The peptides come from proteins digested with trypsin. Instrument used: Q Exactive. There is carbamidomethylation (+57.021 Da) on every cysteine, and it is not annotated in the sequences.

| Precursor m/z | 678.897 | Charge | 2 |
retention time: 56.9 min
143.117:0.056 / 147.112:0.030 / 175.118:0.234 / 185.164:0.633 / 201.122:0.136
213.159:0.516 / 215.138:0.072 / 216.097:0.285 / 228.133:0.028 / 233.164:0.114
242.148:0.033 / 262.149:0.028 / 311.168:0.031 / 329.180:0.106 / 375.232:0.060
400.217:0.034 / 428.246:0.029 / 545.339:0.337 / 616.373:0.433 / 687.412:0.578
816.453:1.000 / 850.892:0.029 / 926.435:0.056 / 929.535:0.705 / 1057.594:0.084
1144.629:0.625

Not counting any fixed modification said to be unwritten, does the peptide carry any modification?
No reportable modification.

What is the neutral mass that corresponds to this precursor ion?
From (m/z − 1.00728) × 2 we get 1355.779 Da.

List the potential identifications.
1. VLSQLEAAGLLSR (high, 99%)

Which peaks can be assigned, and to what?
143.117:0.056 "?" / 147.112:0.030 "?" / 175.118:0.234 "y1" / 185.164:0.633 "a2" / 201.122:0.136 "int(LS)"
213.159:0.516 "b2" / 215.138:0.072 "?" / 216.097:0.285 "int(SQ)" / 228.133:0.028 "?" / 233.164:0.114 "?"
242.148:0.033 "int(QL)" / 262.149:0.028 "y2" / 311.168:0.031 "int(LSQ-H2O)" / 329.180:0.106 "int(LSQ)" / 375.232:0.060 "y3"
400.217:0.034 "y8-NH3++" / 428.246:0.029 "b4" / 545.339:0.337 "y5" / 616.373:0.433 "y6" / 687.412:0.578 "y7"
816.453:1.000 "y8" / 850.892:0.029 "?" / 926.435:0.056 "?" / 929.535:0.705 "y9" / 1057.594:0.084 "y10"
1144.629:0.625 "y11"

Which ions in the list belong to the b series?
b2 and b4.